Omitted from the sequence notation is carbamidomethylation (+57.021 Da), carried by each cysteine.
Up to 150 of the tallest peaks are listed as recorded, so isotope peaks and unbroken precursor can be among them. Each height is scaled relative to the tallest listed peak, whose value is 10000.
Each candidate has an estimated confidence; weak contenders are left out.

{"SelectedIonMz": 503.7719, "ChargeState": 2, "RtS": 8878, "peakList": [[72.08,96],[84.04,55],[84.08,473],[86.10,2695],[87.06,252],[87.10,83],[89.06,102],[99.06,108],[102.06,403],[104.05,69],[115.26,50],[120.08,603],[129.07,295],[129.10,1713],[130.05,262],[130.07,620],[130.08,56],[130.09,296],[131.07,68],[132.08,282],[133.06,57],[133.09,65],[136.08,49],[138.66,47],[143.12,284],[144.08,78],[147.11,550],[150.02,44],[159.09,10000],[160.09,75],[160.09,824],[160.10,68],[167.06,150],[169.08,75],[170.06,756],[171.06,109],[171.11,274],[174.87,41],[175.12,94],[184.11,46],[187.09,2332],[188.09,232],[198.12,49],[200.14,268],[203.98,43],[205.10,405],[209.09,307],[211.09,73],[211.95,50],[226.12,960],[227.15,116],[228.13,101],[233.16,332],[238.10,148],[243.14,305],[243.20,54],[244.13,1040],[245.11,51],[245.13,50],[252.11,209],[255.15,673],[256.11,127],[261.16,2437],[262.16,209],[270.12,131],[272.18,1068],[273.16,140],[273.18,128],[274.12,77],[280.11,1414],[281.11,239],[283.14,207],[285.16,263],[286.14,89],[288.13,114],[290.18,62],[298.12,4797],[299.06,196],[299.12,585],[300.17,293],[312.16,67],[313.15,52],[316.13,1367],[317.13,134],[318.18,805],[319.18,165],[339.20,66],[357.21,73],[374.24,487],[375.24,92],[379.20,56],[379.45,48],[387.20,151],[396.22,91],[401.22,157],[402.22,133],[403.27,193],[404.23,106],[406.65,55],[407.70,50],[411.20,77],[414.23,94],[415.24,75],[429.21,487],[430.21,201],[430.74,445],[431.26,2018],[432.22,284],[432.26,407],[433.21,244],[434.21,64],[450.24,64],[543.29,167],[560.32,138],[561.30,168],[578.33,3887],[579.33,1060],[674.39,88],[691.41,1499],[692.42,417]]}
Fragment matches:
y1: 147.11
y2: 261.16
y3: 374.24
y4: 431.26
y5: 578.33
y6: 691.41
b1: 130.05
b2: 316.13
b3: 429.21
y1-H2O: 129.10
y1-NH3: 130.09
y2-H2O: 243.14
y2-NH3: 244.13
y3-NH3: 357.21
y4-NH3: 414.23
y5-NH3: 561.30
y6-NH3: 674.39
y7-NH3 2+: 430.74
b2-H2O: 298.12
b3-H2O: 411.20
a1: 102.06
a2: 288.13
a3: 401.22
int(GL-CO): 143.12
int(GL): 171.11
int(FG): 205.10
int(LN): 228.13
int(WL-CO): 272.18
int(GLN): 285.16
int(WL): 300.17
int(LFG): 318.18
int(FGLN): 432.22
immonium K-NH3: 84.08
immonium L/I: 86.10
immonium N: 87.06
immonium F: 120.08
immonium W: 159.09
immonium L/I M+1: 87.10
immonium W M+1: 160.09
y2-NH3 M+1: 245.13
y2 M+1: 262.16
int(WL-CO) M+1: 273.18
b2-H2O M+1: 299.12
b2 M+1: 317.13
int(LFG) M+1: 319.18
y3 M+1: 375.24
b3 M+1: 430.21
y4 M+1: 432.26
y5 M+1: 579.33
y6 M+1: 692.42
Proposed sequence: (ac)-SWLFGLNK (99%)
Modifications: acetylation on the N-terminus; Elemental formula: C49H71N11O12; Theoretical neutral mass: 1005.5284 Da; Matched intensity: 76%; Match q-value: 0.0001; Source protein: AAA+ ATPase domain-containing protein (atad3, A0A8P4FW10); Protein positions: 2-9; Stretches of unproven order: none

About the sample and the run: The sample was sourced from Dicentrarchus labrax. Sample conditions: material: liver; time: 85 days of feeding. Proteolysis was carried out with trypsin. Measurements were performed with Q Exactive as the instrument.